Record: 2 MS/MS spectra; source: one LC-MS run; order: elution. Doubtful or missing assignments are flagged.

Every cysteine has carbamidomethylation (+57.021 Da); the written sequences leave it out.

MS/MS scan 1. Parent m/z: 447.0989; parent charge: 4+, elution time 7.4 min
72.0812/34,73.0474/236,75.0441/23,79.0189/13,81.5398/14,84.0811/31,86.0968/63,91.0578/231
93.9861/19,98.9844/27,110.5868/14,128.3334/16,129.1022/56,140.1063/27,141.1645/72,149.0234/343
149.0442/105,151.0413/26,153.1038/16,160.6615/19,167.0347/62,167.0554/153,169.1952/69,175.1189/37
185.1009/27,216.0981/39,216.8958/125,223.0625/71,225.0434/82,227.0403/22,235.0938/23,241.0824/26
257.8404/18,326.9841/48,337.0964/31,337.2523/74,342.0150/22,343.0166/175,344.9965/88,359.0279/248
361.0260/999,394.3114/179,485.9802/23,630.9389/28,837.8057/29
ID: no reliable match

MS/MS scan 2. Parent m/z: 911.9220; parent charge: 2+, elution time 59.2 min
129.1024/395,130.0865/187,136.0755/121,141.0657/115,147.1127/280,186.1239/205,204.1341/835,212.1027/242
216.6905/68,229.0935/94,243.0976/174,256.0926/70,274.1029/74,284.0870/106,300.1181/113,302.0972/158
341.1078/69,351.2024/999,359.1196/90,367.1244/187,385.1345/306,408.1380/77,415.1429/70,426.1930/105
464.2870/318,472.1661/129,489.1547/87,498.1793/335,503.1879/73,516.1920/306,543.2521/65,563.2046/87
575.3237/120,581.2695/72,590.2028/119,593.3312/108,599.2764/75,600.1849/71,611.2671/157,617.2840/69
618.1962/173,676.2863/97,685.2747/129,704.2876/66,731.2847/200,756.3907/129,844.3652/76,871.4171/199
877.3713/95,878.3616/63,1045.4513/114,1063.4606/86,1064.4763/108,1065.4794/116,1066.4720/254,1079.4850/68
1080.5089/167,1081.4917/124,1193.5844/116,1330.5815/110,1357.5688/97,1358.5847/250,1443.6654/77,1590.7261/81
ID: none found

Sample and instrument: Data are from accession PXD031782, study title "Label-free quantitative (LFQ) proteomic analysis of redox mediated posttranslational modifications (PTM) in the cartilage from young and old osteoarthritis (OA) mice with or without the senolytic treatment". The sample was taken from Mus musculus. The study asks whether intra-articular senolytic treatment (UBX0101, a p53/MDM2 interaction inhibitor) changes oxidative post-translational modifications (advanced glycation and lipoxidation end products) and protein abundance in knee joint cartilage of young and aged mice with surgically induced osteoarthritis. Young (10 week) and aged (19 month) male mice received anterior cruciate ligament transection and then vehicle or UBX0101 injections, and cartilage proteins were analysed by label-free proteomics. Experimental condition: strain: C57BL/6; material: knee joint cartilage; health: osteoarthritis (anterior cruciate ligament transection). The proteins underwent trypsin digestion. Mass spectrometer used: Q Exactive HF.